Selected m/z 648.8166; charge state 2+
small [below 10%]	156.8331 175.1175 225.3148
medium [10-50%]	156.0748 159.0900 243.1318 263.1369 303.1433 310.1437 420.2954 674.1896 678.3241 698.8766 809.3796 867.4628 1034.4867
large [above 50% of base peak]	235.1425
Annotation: y1 (156.0748); y2 (303.1433); y5 (678.3241); y9 (1034.4867); b2 (263.1369); a2 (235.1425)
Peptide call: VYADGIFDLFH, 85%
Formula: C63H85N13O17
Precursor error: +0.0 ppm
Intensity explained: 62%
Observed mass: 1295.619 Da
Cleavage: one end was not made by the enzyme

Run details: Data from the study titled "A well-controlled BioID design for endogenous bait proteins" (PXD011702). Organism(s): Homo sapiens. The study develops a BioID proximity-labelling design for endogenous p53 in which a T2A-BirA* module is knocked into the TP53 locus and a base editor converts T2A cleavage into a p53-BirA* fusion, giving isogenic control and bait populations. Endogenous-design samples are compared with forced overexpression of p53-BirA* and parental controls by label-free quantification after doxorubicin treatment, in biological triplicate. The sample: strain: HCT116; material: cells; treatment: doxorubicin and biotin; dose: doxorubicin 1 µM; biotin 50 µM; time: 24 h; medium: McCoy's 5A with dialyzed FBS; extract: streptavidin enrichment of biotinylated proteins. Enzyme: trypsin. Data were collected on Q Exactive. Multiply charged fragments may be listed at their singly charged m/z, since the data were charge-deconvoluted.